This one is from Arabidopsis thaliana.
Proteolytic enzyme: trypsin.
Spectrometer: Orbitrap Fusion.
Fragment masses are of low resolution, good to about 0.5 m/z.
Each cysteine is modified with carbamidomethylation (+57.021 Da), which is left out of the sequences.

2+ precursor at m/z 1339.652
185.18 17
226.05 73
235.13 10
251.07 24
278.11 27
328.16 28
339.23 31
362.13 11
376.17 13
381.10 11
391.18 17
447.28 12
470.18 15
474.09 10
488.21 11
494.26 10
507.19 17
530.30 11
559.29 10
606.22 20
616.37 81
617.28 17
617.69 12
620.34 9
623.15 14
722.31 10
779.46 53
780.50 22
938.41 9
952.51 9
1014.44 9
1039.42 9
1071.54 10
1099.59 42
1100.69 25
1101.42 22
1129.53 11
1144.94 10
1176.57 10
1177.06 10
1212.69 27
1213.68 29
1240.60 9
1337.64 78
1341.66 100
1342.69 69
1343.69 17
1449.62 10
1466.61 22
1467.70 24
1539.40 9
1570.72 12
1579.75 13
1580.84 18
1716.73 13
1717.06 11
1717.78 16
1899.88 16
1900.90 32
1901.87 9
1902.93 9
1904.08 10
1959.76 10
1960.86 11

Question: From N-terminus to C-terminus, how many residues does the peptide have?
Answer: The peptide has 23 residues.

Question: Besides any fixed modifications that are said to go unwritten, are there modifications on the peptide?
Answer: No, nothing to report.

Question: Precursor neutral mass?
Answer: The calculation (m/z − 1.00728) × 2 returns 2677.289 Da.

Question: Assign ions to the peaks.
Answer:
- 278.11: y2 +MK
- 391.18: y3 +I
- 616.37: y5 +PQ
- 779.46: y6 +Y
- 1240.60: y11
- 1337.64: y12 +P
- 1466.61: y13 +E
- 1579.75: y14 +L
- 1716.73: y15 +H
- 1959.76: y17 +GW
- 328.16: b3 +VLD
- 606.22: b5 +FM
- 1099.59: b9
- 1212.69: b10 +L
- 1341.66: b11 +E
- 1899.88: b17
- 1449.62: y13-NH3
- 185.18: a2
- 447.28: a4
- 1071.54: a9
- 617.28: y5 iso1
- 780.50: y6 iso1
- 1100.69: b9 iso1
- 1342.69: b11 iso1
- 1467.70: y13 iso1
- 1960.86: y17 iso1

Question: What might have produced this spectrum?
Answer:
- VLDFMLGWHLEPTTSGDYPQIMK [0.99]

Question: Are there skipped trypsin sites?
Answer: Missed cleavages: none.

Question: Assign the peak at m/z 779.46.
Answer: The signal at m/z 779.46 is annotated y6: the last 6 residues (YPQIMK), charge 1+.

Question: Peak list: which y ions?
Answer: y2, y3, y5, y6, y11, y12, y13, y14, y15 and y17.